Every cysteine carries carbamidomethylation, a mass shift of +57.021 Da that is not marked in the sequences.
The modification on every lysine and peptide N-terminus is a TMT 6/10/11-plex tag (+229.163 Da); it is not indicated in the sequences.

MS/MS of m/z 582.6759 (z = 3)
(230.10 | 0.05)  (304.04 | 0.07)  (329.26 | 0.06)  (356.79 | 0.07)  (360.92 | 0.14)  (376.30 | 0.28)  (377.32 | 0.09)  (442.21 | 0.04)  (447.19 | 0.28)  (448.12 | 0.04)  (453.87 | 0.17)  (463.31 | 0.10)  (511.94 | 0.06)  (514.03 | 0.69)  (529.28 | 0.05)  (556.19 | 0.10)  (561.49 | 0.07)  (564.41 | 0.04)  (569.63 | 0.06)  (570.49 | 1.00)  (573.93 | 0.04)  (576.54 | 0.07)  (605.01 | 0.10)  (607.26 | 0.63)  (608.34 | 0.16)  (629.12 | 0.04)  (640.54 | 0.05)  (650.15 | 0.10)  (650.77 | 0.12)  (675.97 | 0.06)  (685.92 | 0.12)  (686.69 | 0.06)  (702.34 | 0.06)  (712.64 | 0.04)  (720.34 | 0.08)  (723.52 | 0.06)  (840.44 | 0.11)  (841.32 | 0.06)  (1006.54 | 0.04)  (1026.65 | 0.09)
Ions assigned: 304.04 y3++, 356.79 b5++, 360.92 y4++, 376.30 y1+, 377.32 y1+ isotope, 447.19 y2+, 448.12 y2+ isotope, 453.87 y5++, 514.03 b7++, 570.49 b8++, 607.26 y3+, 608.34 y3+ isotope, 650.77 b9++, 685.92 b10++, 720.34 y4+, 840.44 b6+, 841.32 b6+ isotope, 1026.65 b7+
Shortlist:
1) IAANLQWICAK (prob. 99%)
Modifications: only the fixed ones
Formula: C74[13C]8H134N18[15N]2O19S
Mass error: -0.3 ppm
Share of listed intensity explained: 76%
Backbone bonds with an ion: 6 of 10
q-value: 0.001
Protein: Calmodulin-regulated spectrin-associated protein 1 (CAMSAP1, Q5T5Y3)
Precursor neutral mass: 1745.006 Da

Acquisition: Taxonomy: Homo sapiens. Recorded for this sample: material: cells (streptavidin-enriched proximity-labeled proteins); genotype: doxycycline-inducible AT1R-APEX overexpression; extract: biotin-streptavidin enrichment; method: TMT multiplexed labeling, Orbitrap. Protease used: trypsin. Precursors were fragmented using CID. Fragments were measured at unit resolution, so match them within 0.5 m/z.